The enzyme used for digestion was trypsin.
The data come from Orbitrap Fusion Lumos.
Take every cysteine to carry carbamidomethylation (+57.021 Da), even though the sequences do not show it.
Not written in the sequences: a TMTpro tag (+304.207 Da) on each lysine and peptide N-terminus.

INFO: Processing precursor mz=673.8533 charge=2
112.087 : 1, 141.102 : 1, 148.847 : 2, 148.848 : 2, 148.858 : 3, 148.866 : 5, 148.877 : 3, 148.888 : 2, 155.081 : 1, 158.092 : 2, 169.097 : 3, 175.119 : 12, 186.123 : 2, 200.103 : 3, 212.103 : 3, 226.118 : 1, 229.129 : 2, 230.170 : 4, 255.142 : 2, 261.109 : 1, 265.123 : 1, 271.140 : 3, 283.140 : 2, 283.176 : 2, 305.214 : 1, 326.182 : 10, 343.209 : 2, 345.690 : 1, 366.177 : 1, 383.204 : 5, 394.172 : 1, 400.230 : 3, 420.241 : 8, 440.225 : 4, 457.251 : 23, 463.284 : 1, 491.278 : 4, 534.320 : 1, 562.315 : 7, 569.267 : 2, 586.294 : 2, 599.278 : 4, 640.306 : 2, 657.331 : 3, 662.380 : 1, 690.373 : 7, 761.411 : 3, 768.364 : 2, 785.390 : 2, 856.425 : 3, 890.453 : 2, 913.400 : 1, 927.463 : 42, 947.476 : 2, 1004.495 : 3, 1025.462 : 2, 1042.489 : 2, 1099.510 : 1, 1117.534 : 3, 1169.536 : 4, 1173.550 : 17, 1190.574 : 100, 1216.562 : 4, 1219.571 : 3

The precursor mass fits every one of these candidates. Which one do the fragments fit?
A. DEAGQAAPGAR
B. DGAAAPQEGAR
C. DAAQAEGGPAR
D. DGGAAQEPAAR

C - DAAQAEGGPAR. Matched b and y ions: 5 for A, 5 for B, 18 for C and 3 for D.

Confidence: confident, 99%
Peak annotations: 112.09 is immonium R-NH3; 141.10 is internal PA-CO; 155.08 is internal GP; 158.09 is y1-NH3; 169.10 is internal PA; 175.12 is y1; 200.10 is internal AQ; 212.10 is internal GGP; 226.12 is internal GPA; 229.13 is y5++; 271.14 is internal AAQ; 283.14 is internal GGPA; 305.21 is cleaved tag; 326.18 is y3-NH3; 343.21 is y3; 383.20 is y4-NH3; 400.23 is y4; 420.24 is b1; 440.23 is y5-NH3; 457.25 is y5; 463.28 is a2; 491.28 is b2; 534.32 is a3; 562.32 is b3; 569.27 is y6-NH3; 586.29 is y6; 640.31 is y7-NH3; 657.33 is y7; 662.38 is a4; 690.37 is b4; 761.41 is b5; 768.36 is y8-NH3; 785.39 is y8; 856.43 is y9; 890.45 is b6; 927.46 is y10; 947.48 is b7; 1004.50 is b8